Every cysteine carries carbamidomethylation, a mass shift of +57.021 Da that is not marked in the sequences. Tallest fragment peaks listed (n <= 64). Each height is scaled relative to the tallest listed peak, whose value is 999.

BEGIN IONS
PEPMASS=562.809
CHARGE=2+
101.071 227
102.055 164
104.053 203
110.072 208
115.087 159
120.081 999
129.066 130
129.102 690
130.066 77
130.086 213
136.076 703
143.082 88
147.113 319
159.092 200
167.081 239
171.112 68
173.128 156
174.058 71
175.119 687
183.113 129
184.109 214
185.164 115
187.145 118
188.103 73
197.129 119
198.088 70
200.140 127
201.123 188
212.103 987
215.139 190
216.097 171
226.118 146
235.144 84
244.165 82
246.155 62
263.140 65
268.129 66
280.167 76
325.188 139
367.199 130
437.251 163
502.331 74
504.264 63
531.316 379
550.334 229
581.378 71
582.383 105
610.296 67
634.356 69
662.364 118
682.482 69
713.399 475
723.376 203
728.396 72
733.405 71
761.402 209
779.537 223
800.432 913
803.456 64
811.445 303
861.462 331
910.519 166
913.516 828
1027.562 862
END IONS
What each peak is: 175.119 -> y1 +R; 437.251 -> y3 +VY; 550.334 -> y4 +L; 713.399 -> y5 +Y; 800.432 -> y6 +S; 913.516 -> y7 +L; 1027.562 -> y8 +N; 212.103 -> b2 +PN; 325.188 -> b3 +L; 184.109 -> a2; 173.128 -> internal-LS-CO; 183.113 -> internal-LS-H2O; 201.123 -> internal-LS; 235.144 -> internal-VY-CO; 263.140 -> internal-VY; 136.076 -> Y immonium
Call: PNLSYLVYR (99%)
Formula: C53H81N13O14
Theoretical neutral mass: 1123.6026 Da
Explained intensity: 45%
Backbone bonds with an ion: 7 of 8
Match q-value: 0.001
Species: Trypanosoma brucei
Order not shown by the fragments: V7-Y8

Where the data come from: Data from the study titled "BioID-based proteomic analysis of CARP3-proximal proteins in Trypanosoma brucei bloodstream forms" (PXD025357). The sample analysed here came from Trypanosoma brucei. The sample: material: cells; time: bloodstream form. The proteins had been digested by trypsin. The instrument used was Q Exactive. Peaks come from MaxQuant's processed lists, in which most multiply charged fragments are given as 1+.